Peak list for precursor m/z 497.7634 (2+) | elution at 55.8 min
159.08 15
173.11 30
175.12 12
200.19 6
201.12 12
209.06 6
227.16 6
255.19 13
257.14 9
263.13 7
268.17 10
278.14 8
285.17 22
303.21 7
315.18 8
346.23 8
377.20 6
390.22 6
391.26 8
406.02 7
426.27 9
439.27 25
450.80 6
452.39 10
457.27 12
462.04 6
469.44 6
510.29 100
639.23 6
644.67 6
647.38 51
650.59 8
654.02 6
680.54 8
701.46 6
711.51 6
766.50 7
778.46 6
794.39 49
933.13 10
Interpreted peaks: a2 at 173.11 | y1 at 175.12 | b2 at 201.12 | y5-H2O 2+ at 315.18 | y3 at 439.27 | a4 at 457.27 | y4 at 510.29 | y5 at 647.38 | y6 at 794.39
Peptide: SIFHATYR
Chance of being right: 0.99
Also possible: n/a
Modified residues: none
Calculated mass: 993.5032 Da
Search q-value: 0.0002
Residues the ladder does not order: S1-I2, T6-Y7

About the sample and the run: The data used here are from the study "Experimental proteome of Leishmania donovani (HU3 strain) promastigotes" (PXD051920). Organism: Leishmania donovani. Sample conditions: strain: HU3; material: promastigote cells; time: mid-logarithmic growth phase; medium: RPMI with 10% fetal bovine serum and hemin. Protease used: trypsin. Measured on LTQ Orbitrap Velos. The fragment scans are low resolution (about ±0.5 m/z).